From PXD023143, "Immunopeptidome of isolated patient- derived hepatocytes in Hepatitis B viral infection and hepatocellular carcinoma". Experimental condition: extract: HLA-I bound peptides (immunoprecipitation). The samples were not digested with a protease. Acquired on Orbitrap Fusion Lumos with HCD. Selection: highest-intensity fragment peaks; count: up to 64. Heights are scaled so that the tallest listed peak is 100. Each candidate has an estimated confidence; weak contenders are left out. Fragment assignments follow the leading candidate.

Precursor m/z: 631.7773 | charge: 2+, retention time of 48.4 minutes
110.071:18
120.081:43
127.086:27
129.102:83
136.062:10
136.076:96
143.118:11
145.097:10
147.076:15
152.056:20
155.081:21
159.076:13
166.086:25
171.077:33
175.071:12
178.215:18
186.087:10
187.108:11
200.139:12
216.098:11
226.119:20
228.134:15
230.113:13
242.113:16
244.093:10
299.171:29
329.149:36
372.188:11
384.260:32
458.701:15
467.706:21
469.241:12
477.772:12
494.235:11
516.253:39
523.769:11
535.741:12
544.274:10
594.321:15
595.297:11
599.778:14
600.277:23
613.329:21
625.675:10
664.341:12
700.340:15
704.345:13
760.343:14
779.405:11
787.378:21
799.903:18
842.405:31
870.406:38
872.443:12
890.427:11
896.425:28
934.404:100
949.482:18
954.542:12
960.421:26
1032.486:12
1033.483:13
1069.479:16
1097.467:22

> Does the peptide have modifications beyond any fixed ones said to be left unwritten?
Yes, the following: oxidation on M9.

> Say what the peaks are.
166.086: y1
329.149: y2
960.421: y8
175.071: b2
516.253: b5
700.340: b7
934.404: b9
467.706: b9++
1097.467: b10
896.425: y8-CH4SO
535.741: y9-H2O++
595.297: b6-H2O
870.406: b9-CH4SO
458.701: b9-H2O++
147.076: a2
1069.479: a10
599.778: precursor-CH4SO++
120.081: imm(F)
136.076: imm(Y)

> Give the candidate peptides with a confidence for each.
SSQGRPSSM(+15.99)YF, 0.99